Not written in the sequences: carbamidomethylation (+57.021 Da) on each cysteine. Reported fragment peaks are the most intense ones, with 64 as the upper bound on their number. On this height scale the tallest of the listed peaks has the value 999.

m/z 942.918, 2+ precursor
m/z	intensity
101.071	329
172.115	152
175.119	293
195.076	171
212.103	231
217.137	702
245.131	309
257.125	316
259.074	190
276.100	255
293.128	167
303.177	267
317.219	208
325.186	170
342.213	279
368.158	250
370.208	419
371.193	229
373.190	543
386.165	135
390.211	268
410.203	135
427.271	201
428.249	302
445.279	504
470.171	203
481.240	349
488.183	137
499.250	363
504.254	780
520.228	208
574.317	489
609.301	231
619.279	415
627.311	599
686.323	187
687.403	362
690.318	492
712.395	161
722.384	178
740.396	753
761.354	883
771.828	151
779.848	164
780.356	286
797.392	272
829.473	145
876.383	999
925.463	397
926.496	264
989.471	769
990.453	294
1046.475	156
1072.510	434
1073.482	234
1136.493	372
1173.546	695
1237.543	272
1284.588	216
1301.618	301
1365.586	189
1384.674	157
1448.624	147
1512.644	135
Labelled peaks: y1 +R at 175.119, y3 +GA at 303.177, y4 +S at 390.211, y5 +N at 504.254, y6 +D at 619.279, y7 +A at 690.318, y8 +A at 761.354, y9 +D at 876.383, y10 +L at 989.471, y11 +M(+15.99) at 1136.493, y12 +T at 1237.543, y13 +Q at 1365.586, y14 +M(+15.99) at 1512.644, b2 +MI at 245.131, b3 +Q at 373.190, b4 +M(+15.99) at 520.228, y12-CH4SO at 1173.546, a2 at 217.137, int LDAA at 371.193, imm(Q) at 101.071
Candidates, best first:
- MIQM(+15.99)QTM(+15.99)LDAADNSGAR, 0.99
Bond coverage: 14 of 16; Protein: Large ribosomal subunit protein uL14 (rplN, Q9KNZ4); Residues: 1-17; Protein's organism: Vibrio cholerae; Observed mass: 1883.821 Da

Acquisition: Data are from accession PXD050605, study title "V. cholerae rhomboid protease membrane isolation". Sampled organism(s): Vibrio cholerae O1 biovar El Tor str. N16961. The sample: strain: N16961; material: membrane fraction; fraction: gel band 10. The digesting enzyme was trypsin. Acquired on Orbitrap Fusion Lumos.